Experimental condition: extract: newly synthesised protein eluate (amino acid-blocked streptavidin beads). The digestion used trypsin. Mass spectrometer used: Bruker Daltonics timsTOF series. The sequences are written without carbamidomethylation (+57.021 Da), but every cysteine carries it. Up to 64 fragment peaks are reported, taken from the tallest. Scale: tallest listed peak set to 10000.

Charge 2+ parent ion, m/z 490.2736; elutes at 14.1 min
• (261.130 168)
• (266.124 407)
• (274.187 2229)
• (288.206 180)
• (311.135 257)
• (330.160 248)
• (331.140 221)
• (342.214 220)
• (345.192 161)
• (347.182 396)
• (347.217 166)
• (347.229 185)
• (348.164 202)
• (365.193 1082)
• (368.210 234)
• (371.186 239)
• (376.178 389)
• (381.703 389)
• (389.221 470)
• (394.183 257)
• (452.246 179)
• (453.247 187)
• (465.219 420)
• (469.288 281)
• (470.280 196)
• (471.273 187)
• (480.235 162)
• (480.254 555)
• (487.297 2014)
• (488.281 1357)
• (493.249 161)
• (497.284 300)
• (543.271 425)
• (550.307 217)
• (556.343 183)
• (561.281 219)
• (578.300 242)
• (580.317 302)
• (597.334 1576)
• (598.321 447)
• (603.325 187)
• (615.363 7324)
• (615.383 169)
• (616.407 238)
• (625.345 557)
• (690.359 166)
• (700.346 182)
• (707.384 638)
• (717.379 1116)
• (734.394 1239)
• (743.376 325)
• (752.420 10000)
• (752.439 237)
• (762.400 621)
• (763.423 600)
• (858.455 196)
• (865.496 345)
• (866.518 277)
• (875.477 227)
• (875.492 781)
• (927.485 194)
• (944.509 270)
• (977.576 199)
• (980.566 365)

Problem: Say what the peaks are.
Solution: 266.124 is internal HQ, 288.206 is y2, 342.214 is y3-NH3, 347.182 is b3-H2O, 348.164 is b3-NH3, 365.193 is b3, 394.183 is internal HQQ, 465.219 is internal HQQA, 469.288 is y4-H2O, 470.280 is y4-NH3, 487.297 is y4, 493.249 is b4, 598.321 is y5-NH3, 615.363 is y5, 752.420 is y6, 865.496 is y7

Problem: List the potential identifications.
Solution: NIHQQALR
Confidence: 0.99

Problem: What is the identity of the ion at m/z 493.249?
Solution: The peak at m/z 493.249 is b4: the first 4 residues (NIHQ), charge 1+.

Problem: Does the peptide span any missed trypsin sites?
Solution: No missed sites.